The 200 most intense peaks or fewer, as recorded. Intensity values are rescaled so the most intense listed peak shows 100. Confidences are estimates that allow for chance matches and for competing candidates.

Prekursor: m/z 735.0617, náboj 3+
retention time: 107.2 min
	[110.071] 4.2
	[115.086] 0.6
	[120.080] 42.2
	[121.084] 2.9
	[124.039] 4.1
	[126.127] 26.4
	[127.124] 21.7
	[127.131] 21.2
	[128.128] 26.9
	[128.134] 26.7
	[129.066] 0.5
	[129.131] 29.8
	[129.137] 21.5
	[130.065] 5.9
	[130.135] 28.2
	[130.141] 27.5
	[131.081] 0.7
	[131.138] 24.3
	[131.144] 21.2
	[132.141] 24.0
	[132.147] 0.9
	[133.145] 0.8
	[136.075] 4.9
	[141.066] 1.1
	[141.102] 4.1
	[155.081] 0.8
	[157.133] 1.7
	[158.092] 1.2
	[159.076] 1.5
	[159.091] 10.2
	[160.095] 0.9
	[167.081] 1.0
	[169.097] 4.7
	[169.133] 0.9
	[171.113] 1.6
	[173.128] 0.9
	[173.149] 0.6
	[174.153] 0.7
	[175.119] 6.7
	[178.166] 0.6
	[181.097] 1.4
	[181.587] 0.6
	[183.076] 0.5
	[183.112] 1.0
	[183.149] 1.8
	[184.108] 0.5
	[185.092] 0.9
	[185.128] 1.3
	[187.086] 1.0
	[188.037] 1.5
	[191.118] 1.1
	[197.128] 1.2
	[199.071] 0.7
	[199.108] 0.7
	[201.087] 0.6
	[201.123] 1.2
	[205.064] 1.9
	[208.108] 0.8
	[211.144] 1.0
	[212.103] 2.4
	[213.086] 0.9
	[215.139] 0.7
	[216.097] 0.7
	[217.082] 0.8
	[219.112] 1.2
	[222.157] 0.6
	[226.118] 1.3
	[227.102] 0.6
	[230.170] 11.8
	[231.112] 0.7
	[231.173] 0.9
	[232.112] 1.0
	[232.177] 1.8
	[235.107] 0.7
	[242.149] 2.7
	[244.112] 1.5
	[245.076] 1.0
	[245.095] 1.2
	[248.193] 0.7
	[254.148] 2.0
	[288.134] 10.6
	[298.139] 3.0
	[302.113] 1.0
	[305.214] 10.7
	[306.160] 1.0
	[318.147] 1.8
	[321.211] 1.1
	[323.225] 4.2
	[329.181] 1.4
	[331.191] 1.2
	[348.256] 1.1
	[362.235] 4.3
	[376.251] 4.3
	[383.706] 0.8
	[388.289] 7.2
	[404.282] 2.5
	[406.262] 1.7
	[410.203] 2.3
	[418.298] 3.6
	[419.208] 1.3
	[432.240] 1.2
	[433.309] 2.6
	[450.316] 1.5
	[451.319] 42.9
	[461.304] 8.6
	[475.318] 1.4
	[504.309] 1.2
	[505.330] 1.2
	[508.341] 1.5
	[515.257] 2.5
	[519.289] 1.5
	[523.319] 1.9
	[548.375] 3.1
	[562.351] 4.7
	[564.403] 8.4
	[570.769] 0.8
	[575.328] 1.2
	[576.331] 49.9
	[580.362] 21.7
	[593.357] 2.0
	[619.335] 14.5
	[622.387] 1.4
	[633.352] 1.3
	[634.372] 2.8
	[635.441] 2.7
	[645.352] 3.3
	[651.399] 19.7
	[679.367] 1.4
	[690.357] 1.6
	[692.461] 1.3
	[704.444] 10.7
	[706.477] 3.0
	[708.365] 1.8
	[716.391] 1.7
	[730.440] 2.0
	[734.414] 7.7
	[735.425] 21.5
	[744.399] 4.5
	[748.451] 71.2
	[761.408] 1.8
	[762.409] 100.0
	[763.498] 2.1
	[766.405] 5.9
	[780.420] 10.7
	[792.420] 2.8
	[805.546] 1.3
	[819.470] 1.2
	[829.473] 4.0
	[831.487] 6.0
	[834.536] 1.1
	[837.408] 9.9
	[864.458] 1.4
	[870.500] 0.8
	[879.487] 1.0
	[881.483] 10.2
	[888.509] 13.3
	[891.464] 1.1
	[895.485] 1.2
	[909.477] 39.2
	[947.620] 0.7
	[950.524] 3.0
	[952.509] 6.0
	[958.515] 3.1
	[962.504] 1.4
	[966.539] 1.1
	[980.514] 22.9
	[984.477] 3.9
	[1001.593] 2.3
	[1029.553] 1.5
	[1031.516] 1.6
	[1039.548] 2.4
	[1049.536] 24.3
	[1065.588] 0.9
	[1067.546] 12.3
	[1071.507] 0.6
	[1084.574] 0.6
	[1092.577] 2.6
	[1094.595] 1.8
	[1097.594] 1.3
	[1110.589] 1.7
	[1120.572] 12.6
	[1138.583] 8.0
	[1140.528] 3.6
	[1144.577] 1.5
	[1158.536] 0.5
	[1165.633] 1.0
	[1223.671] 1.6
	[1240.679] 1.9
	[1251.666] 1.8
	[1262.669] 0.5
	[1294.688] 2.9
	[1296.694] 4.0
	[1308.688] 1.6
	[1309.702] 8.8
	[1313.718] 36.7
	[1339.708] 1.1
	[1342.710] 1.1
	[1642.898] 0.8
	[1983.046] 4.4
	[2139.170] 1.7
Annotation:
mz,ion
451.319,y1
580.362,y2
651.399,y3
748.451,y4
895.485,y5
952.509,y6
1065.588,y7
1223.671,y9
1294.688,y10
362.235,b1
461.304,b2
576.331,b3
762.409,b4
909.477,b5
980.514,b6
1067.546,b7
1138.583,b8
1251.666,b9
1308.688,b10
562.351,y2-H2O
634.372,y3-NH3
730.440,y4-H2O
831.487,y5-CH4SO
888.509,y6-CH4SO
1001.593,y7-CH4SO
744.399,b4-H2O
891.464,b5-H2O
962.504,b6-H2O
1049.536,b7-H2O
1120.572,b8-H2O
433.309,a2
734.414,a4
881.483,a5
1039.548,a7
1110.589,a8
131.081,AS-CO internal
141.066,AS-H2O internal
141.102,PA-CO internal
157.133,AI-CO internal
159.076,AS internal
169.097,PA internal
171.113,IG internal
183.076,AE-H2O internal
185.128,AI internal
191.118,FA-CO internal
201.087,AE internal
205.064,GM(ox) internal
219.112,FA internal
242.149,AIG internal
245.095,M(ox)P internal
298.139,PAE internal
302.113,DW internal
318.147,IGM(ox) internal
329.181,SAIG internal
120.080,imm. F
159.091,imm. W
305.214,tag ion
126.127,tag reporter
127.124,tag reporter
127.131,tag reporter
128.128,tag reporter
128.134,tag reporter
129.131,tag reporter
129.137,tag reporter
130.135,tag reporter
130.141,tag reporter
131.138,tag reporter
131.144,tag reporter
132.141,tag reporter
132.147,tag reporter
133.145,tag reporter
121.084,imm. F iso1
160.095,imm. W iso1
Matches:
- (tmtpro)-GVDWFASAIGM(ox)PAEK(tmtpro) 99%
Formula: C88[13C]14H157N19[15N]4O28S
Matched intensity: 72%
Bond coverage: 14 of 14
From protein: Major facilitator superfamily domain-containing protein 10 (Mfsd10, Q9D2V8)
Location: 68-82
Protein's organism: Mus musculus

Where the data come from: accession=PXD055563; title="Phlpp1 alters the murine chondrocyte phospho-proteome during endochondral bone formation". Material from Mus musculus was analysed. Recorded for this sample: material: chondrocytes; extract: total protein (unenriched); fraction: 01. Proteins were cut into peptides with trypsin. Measurements were performed with Orbitrap Fusion Lumos as the instrument.